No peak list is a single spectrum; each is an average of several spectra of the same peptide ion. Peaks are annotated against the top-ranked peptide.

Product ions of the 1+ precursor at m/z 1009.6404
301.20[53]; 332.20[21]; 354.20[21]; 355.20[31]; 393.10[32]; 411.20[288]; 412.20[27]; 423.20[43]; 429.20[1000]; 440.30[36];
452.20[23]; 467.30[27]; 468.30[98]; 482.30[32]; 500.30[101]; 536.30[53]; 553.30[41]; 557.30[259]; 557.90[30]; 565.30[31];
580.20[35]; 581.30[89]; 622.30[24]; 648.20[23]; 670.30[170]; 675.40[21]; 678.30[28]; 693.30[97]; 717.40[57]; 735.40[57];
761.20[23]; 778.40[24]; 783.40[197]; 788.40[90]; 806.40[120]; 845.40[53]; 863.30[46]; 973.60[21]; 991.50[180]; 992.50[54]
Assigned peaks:
429.20 → y5
500.30 → y6 +A
557.30 → y7 +G
670.30 → y8 +L
783.40 → y9 +L
581.30 → b6
806.40 → b9 +PGA
411.20 → y5-H2O
717.40 → b8-H2O
788.40 → b9-H2O
991.50 → parent-H2O
412.20 → y5-H2O M+1
Proposed peptides: {"IILLGAPGAGK": "99%"}
PTMs: none | Formula: C47H84N12O12 | Calculated monoisotopic mass: 1008.6332 Da | Explained intensity: 71% | Bond coverage: 6 of 10 | Organism: Escherichia coli

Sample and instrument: Organism of origin: Escherichia coli. Fragmentation was carried out by CID. Expect fragment mass errors of up to 0.5 m/z.